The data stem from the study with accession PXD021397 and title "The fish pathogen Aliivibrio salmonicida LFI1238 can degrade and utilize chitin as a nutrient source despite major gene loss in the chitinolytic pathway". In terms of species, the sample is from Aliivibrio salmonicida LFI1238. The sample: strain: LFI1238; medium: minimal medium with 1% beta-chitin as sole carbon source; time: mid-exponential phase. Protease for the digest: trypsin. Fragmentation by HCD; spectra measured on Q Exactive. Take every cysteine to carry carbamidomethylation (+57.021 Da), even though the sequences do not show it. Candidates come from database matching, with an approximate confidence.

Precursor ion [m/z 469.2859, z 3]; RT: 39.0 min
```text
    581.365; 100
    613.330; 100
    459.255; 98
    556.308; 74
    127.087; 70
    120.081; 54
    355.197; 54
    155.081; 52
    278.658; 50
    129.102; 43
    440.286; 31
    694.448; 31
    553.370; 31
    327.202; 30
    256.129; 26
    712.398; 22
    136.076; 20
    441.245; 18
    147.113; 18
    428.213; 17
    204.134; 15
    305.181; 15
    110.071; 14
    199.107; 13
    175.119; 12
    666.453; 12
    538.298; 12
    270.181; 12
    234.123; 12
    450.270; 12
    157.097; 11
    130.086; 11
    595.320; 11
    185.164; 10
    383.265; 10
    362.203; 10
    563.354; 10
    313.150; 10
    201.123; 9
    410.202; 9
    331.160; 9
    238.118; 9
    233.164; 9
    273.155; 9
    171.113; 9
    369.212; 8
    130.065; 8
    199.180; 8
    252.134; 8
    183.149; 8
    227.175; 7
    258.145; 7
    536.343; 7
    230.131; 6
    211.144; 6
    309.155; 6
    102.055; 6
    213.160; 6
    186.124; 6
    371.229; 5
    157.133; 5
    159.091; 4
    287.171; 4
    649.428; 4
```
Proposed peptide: IPTGVLLVGPPGTGK, high
Mods: none; Molecular formula: C65H112N16O18; Precursor mass error: +1.3 ppm; Matched intensity: 80%; Backbone bonds with an ion: 11 of 14; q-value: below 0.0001; Taxon: Aliivibrio salmonicida; Measured neutral mass: 1404.836 Da; Stretches of unproven order: I1-P2, T3-G4, V5-L6
Ions assigned: 147.113: y1, 204.134: y2, 305.181: y3, 362.203: y4, 459.255: y5, 230.131: y5^2+, 556.308: y6, 278.658: y6^2+, 613.330: y7, 712.398: y8, 211.144: b2, 369.212: b4, 581.365: b6, 694.448: b7, 129.102: y1-18, 130.086: y1-17, 186.124: y2-18, 287.171: y3-18, 441.245: y5-18, 538.298: y6-18, 595.320: y7-18, 450.270: b5-18, 563.354: b6-18, 183.149: a2, 553.370: a6, 666.453: a7, 127.087: internal-GP-28, 155.081: internal-GP, 157.097: internal-GV, 171.113: internal-PT-28, 185.164: internal-VL-28, 199.107: internal-PT, 199.180: internal-LL-28, 213.160: internal-VL, 227.175: internal-LL, 238.118: internal-PTG-18, 252.134: internal-GPP, 256.129: internal-PTG, 258.145: internal-TGV, 270.181: internal-GVL, 309.155: internal-GPPG, 313.150: internal-PGTG, 355.197: internal-PTGV, 371.229: internal-TGVL, 383.265: internal-GVLL, 410.202: internal-PPGTG